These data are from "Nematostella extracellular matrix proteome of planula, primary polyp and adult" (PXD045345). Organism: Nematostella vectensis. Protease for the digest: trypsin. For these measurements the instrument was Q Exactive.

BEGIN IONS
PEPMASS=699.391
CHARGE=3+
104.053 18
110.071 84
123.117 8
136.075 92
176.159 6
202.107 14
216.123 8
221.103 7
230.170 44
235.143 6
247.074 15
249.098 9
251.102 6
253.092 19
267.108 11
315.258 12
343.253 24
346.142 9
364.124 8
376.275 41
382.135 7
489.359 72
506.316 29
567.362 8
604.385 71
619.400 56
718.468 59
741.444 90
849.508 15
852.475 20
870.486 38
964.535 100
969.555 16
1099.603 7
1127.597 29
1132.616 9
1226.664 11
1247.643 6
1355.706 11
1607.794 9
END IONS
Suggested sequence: (tmt)-IYIVMDYVEHDLK(tmt), very strong, 99%
Matched intensity: 94%
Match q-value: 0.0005
Species: Nematostella vectensis
Observed mass: 2095.151 Da
Stretches of unproven order: none
Peaks accounted for: 376.28 is y1; 489.36 is y2; 604.39 is y3; 741.44 is y4; 870.49 is y5; 969.56 is y6; 1132.62 is y7; 1247.64 is y8; 343.25 is b1; 506.32 is b2; 619.40 is b3; 718.47 is b4; 849.51 is b5; 964.54 is b6; 1127.60 is b7; 1226.66 is b8; 1355.71 is b9; 1607.79 is b11; 852.48 is y5-H2O; 315.26 is a1; 1099.60 is a7; 247.07 is internal MD; 249.10 is internal EH-H2O; 253.09 is internal HD; 267.11 is internal EH; 346.14 is internal VMD; 364.12 is internal EHD-H2O; 382.14 is internal EHD; 104.05 is immonium M; 110.07 is immonium H; 136.08 is immonium Y; 230.17 is intact tag